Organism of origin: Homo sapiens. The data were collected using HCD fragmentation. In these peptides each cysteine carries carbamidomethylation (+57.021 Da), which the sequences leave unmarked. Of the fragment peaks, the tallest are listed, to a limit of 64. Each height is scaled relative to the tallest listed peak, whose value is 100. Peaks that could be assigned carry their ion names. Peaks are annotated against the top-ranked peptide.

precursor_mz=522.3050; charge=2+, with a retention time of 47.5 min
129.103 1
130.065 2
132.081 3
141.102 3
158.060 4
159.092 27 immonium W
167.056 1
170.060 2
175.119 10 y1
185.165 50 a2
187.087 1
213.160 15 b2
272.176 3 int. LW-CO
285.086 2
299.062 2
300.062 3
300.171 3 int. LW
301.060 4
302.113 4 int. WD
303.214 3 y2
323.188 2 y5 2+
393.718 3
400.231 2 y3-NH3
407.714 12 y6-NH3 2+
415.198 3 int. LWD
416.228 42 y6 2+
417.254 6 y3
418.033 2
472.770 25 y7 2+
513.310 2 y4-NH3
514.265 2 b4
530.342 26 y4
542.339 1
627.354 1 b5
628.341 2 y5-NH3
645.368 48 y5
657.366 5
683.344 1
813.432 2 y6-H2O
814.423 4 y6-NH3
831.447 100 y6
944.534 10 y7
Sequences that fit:
1. VLWDINKR 99%
Modifications: none | Precursor mass error: +3.0 ppm | Intensity explained: 91% | From protein: 17-beta-hydroxysteroid dehydrogenase 13 (HSD17B13, Q7Z5P4) | Location: 64-71 | Observed mass: 1042.595 Da | Residues whose order the peaks leave open: none